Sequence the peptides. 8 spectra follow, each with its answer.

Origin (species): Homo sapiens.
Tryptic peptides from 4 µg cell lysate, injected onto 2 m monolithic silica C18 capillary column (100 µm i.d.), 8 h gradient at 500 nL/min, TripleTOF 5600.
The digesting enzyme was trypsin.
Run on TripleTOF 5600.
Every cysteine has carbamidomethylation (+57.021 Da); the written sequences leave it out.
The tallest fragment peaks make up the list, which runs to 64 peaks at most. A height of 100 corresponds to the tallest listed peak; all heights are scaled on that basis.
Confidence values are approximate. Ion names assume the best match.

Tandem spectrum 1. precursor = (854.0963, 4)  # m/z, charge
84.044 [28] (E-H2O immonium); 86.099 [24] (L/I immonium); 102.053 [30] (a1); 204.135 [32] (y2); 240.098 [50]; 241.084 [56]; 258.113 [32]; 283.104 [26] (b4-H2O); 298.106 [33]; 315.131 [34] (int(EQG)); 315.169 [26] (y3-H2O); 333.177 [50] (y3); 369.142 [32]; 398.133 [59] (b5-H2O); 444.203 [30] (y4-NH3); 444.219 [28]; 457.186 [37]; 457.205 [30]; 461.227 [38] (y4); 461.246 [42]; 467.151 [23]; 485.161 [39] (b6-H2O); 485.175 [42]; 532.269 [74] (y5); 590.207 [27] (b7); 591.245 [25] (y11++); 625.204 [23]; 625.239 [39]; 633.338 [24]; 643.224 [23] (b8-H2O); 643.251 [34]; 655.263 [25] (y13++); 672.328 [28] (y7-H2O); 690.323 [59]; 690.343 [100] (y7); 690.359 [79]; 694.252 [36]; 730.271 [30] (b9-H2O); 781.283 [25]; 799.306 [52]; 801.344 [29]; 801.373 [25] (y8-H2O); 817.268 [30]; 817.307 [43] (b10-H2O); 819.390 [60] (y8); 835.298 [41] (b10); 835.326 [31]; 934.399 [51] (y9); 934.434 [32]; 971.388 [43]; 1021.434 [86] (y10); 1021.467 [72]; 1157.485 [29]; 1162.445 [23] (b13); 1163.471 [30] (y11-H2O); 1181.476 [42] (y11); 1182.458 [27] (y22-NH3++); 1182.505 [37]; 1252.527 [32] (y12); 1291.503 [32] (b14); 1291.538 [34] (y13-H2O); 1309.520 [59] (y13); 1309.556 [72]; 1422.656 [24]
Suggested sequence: EGGGDSSASSPTEEEQEQGEIGACSDEGTAQEGK - fairly confident
Mass error: -1.3 ppm | Stretches of unproven order: E1-S7, A8-S10, P11-E13, E15-I21, G28-T29, G33-K34

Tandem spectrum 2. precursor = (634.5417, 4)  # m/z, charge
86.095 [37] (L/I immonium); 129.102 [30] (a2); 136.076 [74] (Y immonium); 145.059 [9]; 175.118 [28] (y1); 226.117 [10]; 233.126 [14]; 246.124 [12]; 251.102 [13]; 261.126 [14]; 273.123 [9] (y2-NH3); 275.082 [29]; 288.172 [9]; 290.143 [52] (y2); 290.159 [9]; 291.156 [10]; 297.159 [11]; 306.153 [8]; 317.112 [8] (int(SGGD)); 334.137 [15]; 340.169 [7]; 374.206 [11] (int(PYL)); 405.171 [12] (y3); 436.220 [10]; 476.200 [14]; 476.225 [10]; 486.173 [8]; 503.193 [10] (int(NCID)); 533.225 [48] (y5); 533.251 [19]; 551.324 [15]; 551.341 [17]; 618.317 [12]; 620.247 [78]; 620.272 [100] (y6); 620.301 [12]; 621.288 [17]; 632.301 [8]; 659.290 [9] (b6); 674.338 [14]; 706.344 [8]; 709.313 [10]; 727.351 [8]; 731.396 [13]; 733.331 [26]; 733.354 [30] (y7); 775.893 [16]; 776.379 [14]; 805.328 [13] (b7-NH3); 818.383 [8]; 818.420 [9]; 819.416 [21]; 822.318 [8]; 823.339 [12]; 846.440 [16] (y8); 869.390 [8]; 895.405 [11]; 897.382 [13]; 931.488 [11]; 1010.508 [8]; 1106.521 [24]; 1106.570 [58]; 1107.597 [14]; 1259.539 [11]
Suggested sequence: GVNCIDYYSGGDKPYLISGADDR - fairly confident
Mass error: -0.3 ppm | Stretches of unproven order: G1-D6, Y7-Y15, G19-A20

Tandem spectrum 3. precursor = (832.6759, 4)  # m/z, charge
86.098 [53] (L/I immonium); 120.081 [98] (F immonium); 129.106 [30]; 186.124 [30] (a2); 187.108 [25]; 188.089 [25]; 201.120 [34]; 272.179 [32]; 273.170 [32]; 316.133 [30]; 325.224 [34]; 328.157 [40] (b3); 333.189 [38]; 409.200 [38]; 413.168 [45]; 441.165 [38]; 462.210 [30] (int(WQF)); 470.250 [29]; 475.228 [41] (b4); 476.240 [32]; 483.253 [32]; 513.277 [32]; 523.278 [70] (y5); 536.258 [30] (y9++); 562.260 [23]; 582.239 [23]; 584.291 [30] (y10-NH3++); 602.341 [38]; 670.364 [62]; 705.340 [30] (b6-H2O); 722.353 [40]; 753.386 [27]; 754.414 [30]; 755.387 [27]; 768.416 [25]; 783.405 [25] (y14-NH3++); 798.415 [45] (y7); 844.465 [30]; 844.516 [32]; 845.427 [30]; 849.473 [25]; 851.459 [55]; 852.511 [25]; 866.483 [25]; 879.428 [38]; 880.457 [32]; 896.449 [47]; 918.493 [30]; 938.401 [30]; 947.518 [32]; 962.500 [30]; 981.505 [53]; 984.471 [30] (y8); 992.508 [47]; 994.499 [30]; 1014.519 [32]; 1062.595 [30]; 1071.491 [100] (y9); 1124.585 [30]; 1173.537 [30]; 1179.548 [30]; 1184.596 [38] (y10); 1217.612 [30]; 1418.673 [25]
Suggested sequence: NVNFFTKPPIGTWDQVAEVLSWQFSSTTK - fairly confident
Mass error: +4.0 ppm | Stretches of unproven order: N1-N3, F5-V19, Q23-F24, S25-K29

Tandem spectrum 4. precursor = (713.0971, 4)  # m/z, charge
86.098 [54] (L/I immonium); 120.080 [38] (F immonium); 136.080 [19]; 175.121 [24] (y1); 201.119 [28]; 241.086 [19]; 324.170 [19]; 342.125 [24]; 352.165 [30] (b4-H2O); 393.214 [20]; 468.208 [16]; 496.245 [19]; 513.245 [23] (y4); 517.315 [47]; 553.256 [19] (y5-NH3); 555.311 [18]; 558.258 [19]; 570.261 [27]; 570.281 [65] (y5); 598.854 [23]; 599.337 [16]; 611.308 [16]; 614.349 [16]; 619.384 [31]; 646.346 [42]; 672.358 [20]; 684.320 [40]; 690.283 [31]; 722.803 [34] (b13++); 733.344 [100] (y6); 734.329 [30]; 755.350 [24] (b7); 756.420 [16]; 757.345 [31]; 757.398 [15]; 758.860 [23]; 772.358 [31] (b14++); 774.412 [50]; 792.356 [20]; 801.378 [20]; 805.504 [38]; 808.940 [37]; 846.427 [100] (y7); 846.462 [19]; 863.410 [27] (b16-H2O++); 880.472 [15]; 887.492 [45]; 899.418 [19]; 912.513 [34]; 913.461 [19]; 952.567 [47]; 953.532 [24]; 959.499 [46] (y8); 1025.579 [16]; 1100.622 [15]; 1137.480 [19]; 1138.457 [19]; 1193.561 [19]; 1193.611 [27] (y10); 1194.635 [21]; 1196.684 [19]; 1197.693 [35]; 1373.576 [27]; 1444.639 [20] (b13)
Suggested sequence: APSNTFHPQDFSDVISFILYGNSHR - fairly confident
Mass error: +0.8 ppm | Stretches of unproven order: A1-H7, P8-D13, S16-F17, N22-H24

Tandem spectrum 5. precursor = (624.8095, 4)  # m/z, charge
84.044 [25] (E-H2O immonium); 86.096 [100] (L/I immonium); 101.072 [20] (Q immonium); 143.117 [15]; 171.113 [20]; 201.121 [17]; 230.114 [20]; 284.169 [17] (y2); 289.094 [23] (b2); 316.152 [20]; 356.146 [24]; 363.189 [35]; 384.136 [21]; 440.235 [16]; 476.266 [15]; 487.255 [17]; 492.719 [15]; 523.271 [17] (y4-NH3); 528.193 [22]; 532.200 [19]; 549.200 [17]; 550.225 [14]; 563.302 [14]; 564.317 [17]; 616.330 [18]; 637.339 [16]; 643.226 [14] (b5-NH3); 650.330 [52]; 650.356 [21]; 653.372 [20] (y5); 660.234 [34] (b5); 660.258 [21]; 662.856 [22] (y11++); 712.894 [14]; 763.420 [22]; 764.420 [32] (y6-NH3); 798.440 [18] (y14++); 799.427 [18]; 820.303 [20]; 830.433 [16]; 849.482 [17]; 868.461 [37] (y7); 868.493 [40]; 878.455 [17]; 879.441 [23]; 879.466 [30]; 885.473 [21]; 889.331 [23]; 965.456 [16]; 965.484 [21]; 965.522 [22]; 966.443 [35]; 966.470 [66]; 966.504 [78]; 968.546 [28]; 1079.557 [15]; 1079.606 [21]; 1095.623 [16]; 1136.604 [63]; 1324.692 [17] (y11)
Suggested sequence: CQNEQLQTAVTQQVSQIQQHK - fairly confident
Mass error: -3.9 ppm | Stretches of unproven order: C1-Q2, N3-Q5, L6-Q7, T8-V10, T11-V14, S15-Q16, I17-Q19, H20-K21

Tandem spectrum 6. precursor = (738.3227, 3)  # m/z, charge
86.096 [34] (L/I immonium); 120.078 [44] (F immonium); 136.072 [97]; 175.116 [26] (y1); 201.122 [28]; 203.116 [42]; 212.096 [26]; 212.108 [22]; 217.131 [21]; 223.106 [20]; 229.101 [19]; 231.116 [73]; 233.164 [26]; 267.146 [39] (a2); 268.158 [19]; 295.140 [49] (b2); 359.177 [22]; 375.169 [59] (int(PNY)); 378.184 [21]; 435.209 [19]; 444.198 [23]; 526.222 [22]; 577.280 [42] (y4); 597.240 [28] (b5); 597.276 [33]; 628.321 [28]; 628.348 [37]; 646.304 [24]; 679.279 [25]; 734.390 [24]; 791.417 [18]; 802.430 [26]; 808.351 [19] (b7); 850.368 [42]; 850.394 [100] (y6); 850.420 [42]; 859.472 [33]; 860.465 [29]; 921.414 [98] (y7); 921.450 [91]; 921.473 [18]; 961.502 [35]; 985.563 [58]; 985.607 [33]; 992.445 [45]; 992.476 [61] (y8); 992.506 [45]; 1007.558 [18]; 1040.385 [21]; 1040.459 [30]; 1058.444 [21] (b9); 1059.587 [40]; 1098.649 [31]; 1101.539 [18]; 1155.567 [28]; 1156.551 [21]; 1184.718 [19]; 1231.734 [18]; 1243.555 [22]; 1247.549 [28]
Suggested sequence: FFACAPNYSYAALCECLR - confident
Mass error: -3.5 ppm | Stretches of unproven order: A3-A5, P6-N7, Y8-S9, L13-C14, E15-L17

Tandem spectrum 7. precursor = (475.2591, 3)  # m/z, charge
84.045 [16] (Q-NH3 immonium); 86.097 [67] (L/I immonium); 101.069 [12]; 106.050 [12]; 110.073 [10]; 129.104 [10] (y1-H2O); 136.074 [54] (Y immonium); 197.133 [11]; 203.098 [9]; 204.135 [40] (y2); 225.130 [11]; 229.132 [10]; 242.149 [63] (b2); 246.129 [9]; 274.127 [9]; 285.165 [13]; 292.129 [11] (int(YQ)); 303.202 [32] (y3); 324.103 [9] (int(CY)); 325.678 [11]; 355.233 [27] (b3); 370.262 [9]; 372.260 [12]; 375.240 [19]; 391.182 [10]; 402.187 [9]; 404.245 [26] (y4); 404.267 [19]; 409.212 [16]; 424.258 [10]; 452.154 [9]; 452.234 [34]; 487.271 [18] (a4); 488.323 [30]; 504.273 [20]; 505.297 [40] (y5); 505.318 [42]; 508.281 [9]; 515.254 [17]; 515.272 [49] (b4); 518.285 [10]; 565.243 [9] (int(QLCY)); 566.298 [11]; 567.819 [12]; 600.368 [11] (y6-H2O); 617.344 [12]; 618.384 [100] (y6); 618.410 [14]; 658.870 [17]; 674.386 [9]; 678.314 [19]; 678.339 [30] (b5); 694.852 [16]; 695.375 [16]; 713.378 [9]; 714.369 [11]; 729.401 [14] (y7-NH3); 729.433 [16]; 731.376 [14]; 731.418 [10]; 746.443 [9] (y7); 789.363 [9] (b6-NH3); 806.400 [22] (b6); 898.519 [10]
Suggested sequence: LQLCYQLTTVGK - confident
Mass error: +1.0 ppm | Stretches of unproven order: L1-Q2, G11-K12

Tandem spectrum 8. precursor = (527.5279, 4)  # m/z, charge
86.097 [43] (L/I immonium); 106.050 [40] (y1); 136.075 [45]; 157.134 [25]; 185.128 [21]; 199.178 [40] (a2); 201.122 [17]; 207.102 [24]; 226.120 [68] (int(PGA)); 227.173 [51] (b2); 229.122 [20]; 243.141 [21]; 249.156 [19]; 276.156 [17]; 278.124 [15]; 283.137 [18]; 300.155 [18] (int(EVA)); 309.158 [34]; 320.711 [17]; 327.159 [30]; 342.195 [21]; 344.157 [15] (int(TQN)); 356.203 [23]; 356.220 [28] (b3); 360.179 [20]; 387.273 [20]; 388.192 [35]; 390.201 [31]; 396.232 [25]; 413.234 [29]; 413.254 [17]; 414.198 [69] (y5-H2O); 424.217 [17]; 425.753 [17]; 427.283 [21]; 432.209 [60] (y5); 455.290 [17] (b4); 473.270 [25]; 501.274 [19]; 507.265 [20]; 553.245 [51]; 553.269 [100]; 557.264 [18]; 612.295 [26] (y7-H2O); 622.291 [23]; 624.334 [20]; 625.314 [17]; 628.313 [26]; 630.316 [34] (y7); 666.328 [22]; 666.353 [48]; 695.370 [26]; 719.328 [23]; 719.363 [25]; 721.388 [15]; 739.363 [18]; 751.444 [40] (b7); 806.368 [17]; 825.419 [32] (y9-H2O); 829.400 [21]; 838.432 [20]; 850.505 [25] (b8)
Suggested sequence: IIEVAPQVATQNVNPTPGATS - fairly confident
Mass error: -6.3 ppm | Stretches of unproven order: A5-Q7, A9-N14, P15-T16, P17-T20